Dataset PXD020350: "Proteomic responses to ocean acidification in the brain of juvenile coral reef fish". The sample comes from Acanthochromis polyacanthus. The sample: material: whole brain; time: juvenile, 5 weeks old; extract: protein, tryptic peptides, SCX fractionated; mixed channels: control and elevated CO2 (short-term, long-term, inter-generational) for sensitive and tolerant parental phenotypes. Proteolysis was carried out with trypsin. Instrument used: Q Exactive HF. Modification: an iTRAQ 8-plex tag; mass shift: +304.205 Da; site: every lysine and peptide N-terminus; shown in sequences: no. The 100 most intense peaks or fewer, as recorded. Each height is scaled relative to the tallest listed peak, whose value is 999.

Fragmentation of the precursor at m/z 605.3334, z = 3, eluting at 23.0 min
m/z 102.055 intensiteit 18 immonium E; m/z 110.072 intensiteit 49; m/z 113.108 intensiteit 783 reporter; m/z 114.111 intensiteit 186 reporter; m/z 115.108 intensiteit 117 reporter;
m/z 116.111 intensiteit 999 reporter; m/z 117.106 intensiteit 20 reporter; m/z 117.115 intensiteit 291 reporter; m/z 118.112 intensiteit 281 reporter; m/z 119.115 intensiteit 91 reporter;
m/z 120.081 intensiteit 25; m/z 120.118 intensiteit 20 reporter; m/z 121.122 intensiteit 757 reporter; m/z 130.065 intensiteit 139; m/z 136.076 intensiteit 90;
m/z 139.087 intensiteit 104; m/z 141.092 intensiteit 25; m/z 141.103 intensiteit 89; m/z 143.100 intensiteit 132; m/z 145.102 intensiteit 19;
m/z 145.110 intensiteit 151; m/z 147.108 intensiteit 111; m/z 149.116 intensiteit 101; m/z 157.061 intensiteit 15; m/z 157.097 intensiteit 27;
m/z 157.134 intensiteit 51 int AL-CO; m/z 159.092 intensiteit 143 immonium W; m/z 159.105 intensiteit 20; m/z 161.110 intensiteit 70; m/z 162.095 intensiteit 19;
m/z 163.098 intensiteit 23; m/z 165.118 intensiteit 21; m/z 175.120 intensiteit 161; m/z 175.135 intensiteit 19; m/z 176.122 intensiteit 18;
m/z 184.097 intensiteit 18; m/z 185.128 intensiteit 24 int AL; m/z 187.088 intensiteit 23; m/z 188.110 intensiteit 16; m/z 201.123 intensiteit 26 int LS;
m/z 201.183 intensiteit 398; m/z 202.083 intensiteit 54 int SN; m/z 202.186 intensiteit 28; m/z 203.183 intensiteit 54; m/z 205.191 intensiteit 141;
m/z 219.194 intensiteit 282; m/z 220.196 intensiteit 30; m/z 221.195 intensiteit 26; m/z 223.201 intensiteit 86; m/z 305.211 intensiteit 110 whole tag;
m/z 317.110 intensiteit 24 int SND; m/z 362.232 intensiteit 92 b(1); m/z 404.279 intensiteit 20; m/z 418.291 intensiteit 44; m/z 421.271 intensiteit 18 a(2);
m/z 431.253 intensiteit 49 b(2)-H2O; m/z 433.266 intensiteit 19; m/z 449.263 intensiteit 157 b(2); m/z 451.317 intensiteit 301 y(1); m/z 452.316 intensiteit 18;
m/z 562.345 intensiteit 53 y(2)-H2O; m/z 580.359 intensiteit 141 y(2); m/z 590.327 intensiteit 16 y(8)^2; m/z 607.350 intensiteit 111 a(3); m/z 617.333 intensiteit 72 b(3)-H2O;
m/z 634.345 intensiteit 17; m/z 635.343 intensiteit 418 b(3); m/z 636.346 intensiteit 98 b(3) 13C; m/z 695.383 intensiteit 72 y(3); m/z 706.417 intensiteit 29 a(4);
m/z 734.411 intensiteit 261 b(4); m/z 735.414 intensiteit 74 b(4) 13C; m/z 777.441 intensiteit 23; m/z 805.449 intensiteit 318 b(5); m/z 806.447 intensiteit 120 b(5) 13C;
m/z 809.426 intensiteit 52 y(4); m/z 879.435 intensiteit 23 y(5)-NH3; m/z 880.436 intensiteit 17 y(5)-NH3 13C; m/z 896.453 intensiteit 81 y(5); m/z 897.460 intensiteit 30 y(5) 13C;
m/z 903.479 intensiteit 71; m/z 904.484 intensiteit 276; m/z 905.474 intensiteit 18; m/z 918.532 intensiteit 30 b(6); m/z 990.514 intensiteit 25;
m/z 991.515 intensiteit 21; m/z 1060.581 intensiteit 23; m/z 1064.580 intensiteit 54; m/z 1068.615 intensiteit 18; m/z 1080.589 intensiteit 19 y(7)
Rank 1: GSWVALSNDEK
Estimated probability: 0.99
Other candidates: -
Modifications: only the fixed ones | Chemical formula: C66[13C]14H128N20[15N]2O25 | Monoisotopic mass: 1812.9831 Da | Mass error: -2.6 ppm | Cleavages seen: 10 of 10 | Protein match: Cytochrome c oxidase subunit 4 (A0A3Q1HIX4) | Residues: 68-78